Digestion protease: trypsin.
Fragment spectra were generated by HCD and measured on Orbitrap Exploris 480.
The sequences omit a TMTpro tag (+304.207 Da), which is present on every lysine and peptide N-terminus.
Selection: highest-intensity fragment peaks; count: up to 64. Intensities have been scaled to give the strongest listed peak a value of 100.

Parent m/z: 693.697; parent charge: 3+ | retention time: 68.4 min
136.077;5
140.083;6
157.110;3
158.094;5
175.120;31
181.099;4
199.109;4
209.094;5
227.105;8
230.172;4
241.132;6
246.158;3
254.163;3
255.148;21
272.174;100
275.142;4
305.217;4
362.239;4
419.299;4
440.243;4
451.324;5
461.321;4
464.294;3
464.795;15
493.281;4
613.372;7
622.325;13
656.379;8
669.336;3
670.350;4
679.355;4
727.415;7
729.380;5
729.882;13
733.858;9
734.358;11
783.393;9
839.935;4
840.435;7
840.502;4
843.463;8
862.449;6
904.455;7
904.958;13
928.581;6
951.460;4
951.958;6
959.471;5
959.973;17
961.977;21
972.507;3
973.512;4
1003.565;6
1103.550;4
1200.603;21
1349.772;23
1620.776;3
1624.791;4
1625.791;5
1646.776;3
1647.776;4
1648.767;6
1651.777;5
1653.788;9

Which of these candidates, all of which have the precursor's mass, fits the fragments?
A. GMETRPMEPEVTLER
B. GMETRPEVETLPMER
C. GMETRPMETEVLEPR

C.

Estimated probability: 99%
Fragment annotation:
  157.110 y1-H2O
  158.094 y1-NH3
  175.120 y1
  199.109 int(EP-CO)
  209.094 int(EP-H2O)
  227.105 int(EP)
  254.163 y2-H2O
  255.148 y2-NH3
  272.174 y2
  305.217 tag ion
  362.239 b1
  440.243 b5 2+
  493.281 b2
  613.372 y5
  622.325 b3
  669.336 b9 2+
  729.380 y12 2+
  733.858 b10 2+
  734.358 b10 2+ 13C
  783.393 b11 2+
  839.935 b12 2+
  840.435 b12 2+ 13C
  843.463 y7
  862.449 b5-NH3
  904.455 b13 2+
  904.958 b13 2+ 13C
  972.507 y8
  1103.550 y9
  1200.603 y10